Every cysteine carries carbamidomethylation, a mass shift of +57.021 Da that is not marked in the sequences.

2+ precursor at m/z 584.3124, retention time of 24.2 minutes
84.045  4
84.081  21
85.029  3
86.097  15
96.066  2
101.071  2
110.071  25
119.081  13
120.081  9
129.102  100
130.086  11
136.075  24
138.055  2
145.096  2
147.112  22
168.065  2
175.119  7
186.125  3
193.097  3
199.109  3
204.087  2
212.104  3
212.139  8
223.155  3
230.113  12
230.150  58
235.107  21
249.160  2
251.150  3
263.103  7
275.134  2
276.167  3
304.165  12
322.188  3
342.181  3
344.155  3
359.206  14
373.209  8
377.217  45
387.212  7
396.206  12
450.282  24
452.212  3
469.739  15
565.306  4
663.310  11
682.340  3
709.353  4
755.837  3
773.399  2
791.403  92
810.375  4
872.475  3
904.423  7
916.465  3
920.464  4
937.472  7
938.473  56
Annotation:
147.112  y1
450.282  y3
565.306  y4
791.403  y6
396.206  y6^2+
938.473  y7
469.739  y7^2+
230.150  b2
377.217  b3
129.102  y1-H2O
130.086  y1-NH3
773.399  y6-H2O
920.464  y7-H2O
212.139  b2-H2O
359.206  b3-H2O
235.107  int. DF-CO
263.103  int. DF
84.045  imm(E-H2O)
84.081  imm(K-NH3)
120.081  imm(F)
Rank 1: TKFPEDFRK
P(correct): 99%
Monoisotopic mass: 1166.6084 Da | Backbone bonds with an ion: 5 of 8 | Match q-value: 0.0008 | Source protein: Apolipophorins (100120378, A0A7M7G5E8) | Species: Nasonia vitripennis | Neutral mass: 1166.610 Da

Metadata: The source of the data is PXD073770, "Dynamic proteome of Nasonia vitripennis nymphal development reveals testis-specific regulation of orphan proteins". The origin of the sample is Nasonia vitripennis. Digestion protease: trypsin. Which instrument? Q Exactive HF.